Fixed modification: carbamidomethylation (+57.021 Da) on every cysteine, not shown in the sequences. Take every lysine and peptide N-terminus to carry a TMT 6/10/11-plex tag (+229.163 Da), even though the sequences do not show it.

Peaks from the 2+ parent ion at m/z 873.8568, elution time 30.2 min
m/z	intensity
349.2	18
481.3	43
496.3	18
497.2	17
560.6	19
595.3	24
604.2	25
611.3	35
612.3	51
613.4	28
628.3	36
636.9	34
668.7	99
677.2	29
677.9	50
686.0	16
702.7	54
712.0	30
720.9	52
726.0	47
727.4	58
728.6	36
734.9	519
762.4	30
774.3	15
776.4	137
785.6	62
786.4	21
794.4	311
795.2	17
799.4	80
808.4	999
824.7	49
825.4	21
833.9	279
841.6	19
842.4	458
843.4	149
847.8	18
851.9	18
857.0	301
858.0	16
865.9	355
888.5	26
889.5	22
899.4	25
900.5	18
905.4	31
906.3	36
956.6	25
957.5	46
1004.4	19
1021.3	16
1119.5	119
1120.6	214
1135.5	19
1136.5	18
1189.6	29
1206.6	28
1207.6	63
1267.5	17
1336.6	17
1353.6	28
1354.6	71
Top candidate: GGHMDDGGYSM[Oxidation]NFN (secure)
Elemental formula: C69[13C]4H104N19[15N]O26S2
Theoretical neutral mass: 1745.6977 Da
Error: +0.8 ppm
Intensity explained: 21%
Backbone bonds with an ion: 9 of 13
Specificity: one end was not made by the enzyme
Order not fixed by the main ion series: G1-H3, N12-N14
What each peak is:
  481.3 b3
  611.3 y5-NH3
  612.3 b4
  628.3 y5
  727.4 b5
  825.4 b6-NH3
  842.4 b6
  843.4 b6 iso1
  888.5 y8-NH3
  899.4 b7
  900.5 b7 iso1
  905.4 y8
  956.6 b8
  1119.5 b9
  1206.6 b10
  1353.6 b11

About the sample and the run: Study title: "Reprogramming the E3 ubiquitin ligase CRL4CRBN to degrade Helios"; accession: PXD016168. Derived from Homo sapiens. Recorded for this sample: run type: fraction series; strain: Jurkat; material: cells; health: T-cell acute lymphoblastic leukemia cell line; time: 4 hours; tmt channels: vehicle (DMSO) x3, ALV1 1 µM, ALV2 1 µM; fraction: 12. Digestion of the proteins employed trypsin. Measured on Orbitrap Fusion Lumos (CID). MS2 resolution: low (0.5 m/z tolerance).